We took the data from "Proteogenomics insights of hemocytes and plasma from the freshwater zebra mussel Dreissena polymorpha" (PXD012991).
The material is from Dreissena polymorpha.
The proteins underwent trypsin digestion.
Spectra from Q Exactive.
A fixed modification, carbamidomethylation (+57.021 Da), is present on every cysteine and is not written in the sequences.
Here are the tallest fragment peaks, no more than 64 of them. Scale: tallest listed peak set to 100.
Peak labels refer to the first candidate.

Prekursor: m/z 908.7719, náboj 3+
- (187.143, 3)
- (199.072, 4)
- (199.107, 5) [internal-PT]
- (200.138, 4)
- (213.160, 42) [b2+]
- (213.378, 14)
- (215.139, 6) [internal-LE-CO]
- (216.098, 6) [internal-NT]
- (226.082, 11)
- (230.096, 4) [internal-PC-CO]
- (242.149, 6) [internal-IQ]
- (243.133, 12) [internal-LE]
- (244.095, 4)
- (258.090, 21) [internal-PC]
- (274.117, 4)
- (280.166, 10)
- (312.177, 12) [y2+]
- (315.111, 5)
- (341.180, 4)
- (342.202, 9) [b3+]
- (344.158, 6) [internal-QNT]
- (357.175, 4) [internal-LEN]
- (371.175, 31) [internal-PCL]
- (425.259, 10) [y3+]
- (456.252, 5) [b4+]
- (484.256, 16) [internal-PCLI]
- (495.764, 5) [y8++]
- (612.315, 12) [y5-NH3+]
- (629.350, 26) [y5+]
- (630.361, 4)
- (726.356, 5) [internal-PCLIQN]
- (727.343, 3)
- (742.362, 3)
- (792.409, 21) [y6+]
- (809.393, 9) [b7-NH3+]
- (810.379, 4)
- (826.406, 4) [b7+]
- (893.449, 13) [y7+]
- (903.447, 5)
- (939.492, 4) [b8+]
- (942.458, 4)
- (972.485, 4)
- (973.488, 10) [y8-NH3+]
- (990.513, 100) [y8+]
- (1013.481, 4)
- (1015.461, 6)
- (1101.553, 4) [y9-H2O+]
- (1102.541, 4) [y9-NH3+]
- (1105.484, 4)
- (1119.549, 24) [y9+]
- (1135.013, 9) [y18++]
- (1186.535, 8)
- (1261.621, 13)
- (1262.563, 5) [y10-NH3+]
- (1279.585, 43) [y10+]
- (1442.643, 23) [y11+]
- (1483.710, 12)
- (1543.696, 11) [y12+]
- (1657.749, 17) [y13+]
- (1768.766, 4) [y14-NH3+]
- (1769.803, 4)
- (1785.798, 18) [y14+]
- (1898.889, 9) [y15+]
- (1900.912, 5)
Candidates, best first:
* VLENPCLIQNTYCEPTYGFIHR | 99%
Modifications: only the fixed ones | Molecular formula: C121H182N32O36S2 | Monoisotopic mass: 2723.2836 Da | Error: +3.8 ppm | Matched intensity: 80% | Bonds covered: 16 of 21 | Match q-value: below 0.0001 | Species: Dreissena polymorpha | Precursor neutral mass: 2723.294 Da